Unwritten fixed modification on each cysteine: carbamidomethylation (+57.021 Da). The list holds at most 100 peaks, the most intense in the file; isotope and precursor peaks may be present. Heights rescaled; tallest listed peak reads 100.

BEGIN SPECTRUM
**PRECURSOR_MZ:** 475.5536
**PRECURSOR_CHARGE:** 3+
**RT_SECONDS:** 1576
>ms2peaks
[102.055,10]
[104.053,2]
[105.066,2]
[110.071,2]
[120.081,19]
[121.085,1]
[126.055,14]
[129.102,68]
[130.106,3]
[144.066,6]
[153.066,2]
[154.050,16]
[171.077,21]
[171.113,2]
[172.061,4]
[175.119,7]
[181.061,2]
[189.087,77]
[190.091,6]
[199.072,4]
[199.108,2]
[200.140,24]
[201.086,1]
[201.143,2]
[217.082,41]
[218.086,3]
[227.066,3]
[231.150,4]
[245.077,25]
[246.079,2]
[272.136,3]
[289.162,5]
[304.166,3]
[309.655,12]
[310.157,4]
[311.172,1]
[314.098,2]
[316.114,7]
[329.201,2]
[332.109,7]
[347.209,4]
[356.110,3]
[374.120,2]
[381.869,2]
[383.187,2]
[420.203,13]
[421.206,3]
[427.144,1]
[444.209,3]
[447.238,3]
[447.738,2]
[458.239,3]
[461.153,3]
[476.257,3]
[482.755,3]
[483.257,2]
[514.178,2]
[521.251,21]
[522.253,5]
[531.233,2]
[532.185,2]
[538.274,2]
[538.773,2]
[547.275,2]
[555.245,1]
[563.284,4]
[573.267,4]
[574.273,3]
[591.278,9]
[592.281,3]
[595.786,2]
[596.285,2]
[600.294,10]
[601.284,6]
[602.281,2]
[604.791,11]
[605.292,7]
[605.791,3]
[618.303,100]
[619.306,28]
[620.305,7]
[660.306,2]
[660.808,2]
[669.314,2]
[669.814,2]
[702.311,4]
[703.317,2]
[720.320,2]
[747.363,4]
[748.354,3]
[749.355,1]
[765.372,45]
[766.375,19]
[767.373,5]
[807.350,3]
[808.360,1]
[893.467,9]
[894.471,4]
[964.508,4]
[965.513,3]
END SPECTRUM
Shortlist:
1. SEDEAKFPTMNR | 0.99
Modified residues: none
Formula: C59H93N17O22S
Calculated mass: 1423.6402 Da
Bonds covered: 11 of 11
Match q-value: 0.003
Precursor neutral mass: 1423.639 Da
Order taken from the database: none
Labelled peaks: 102.06 is imm E; 104.05 is imm M; 120.08 is imm F; 121.09 is imm F M+1; 171.11 is internal-PT-CO; 175.12 is y1; 189.09 is a2; 190.09 is a2 M+1; 199.07 is b2-H2O; 199.11 is internal-PT; 200.14 is internal-AK; 201.09 is internal-EA; 201.14 is internal-AK M+1; 217.08 is b2; 218.09 is b2 M+1; 227.07 is internal-ED-H2O; 245.08 is internal-ED; 246.08 is internal-ED M+1; 272.14 is y2-NH3; 289.16 is y2; 309.66 is y5²⁺; 310.16 is y5²⁺ M+1; 314.10 is b3-H2O; 316.11 is internal-DEA; 332.11 is b3; 347.21 is internal-AKF; 356.11 is internal-EDE-H2O; 374.12 is internal-EDE; 383.19 is y6²⁺; 420.20 is y3; 421.21 is y3 M+1; 444.21 is internal-DEAK; 447.24 is y7²⁺; 447.74 is y7²⁺ M+1; 461.15 is b4; 482.76 is y8²⁺; 483.26 is y8²⁺ M+1; 514.18 is b5-H2O; 521.25 is y4; 522.25 is y4 M+1; 532.19 is b5; 538.27 is y9-H2O²⁺; 538.77 is y9-H2O²⁺ M+1; 547.28 is y9²⁺; 595.79 is y10-H2O²⁺; 596.29 is y10-H2O²⁺ M+1; 600.29 is y5-H2O; 604.79 is y10²⁺; 605.29 is y10²⁺ M+1; 605.79 is y10²⁺ M+2; 618.30 is y5; 619.31 is y5 M+1; 620.31 is y5 M+2; 660.31 is y11-H2O²⁺; 660.81 is y11-H2O²⁺ M+1; 669.31 is y11²⁺; 669.81 is y11²⁺ M+1; 747.36 is y6-H2O; 765.37 is y6; 766.38 is y6 M+1; 767.37 is y6 M+2; 807.35 is b7; 808.36 is b7 M+1; 893.47 is y7; 894.47 is y7 M+1; 964.51 is y8; 965.51 is y8 M+1

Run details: This one is from Homo sapiens. Sample details: strain: HEK293T; material: cells, anti-FLAG immunoprecipitate (DVL3 gel band); genotype: FLAG-DVL3 overexpression; treatment: PKCδ co-expression; extract: TiO2 phosphopeptide enrichment. Protein digestion was performed with trypsin. Spectra were acquired by HCD fragmentation; the instrument was LTQ Orbitrap Elite.